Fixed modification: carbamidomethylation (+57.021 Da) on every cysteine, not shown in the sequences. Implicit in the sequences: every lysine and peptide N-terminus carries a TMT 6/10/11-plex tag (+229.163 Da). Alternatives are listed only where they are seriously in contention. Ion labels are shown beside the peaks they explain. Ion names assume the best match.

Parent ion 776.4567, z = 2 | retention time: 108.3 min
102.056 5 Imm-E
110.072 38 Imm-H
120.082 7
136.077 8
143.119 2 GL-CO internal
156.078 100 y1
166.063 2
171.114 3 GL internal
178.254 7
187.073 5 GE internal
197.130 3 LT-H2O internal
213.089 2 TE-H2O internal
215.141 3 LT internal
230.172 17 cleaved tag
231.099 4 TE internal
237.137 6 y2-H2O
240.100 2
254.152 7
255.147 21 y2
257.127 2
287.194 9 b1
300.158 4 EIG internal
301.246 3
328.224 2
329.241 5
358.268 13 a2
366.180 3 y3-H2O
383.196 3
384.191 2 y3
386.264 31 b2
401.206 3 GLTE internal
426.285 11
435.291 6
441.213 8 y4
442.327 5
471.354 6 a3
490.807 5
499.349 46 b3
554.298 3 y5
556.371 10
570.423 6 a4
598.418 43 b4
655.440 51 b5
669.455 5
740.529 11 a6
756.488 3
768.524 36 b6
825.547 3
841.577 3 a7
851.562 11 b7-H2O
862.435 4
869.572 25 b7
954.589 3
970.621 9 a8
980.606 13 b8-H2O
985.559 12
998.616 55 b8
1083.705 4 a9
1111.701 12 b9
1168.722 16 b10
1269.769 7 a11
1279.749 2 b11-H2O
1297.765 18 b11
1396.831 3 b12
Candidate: GVLVGLTEIGEVH
Estimated probability: 99%
Molecular formula: C67[13C]4H119N16[15N]O21; Share of listed intensity explained: 85%; Cleavages seen: 12 of 12; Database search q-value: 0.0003; Organism: Desulfitobacterium hafniense; Termini: one end was not made by the enzyme

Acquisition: The sample under study is from Desulfitobacterium hafniense DCB-2. Enzyme: trypsin. The peptide ions were fragmented by HCD; the mass spectrometer was Orbitrap Fusion Lumos.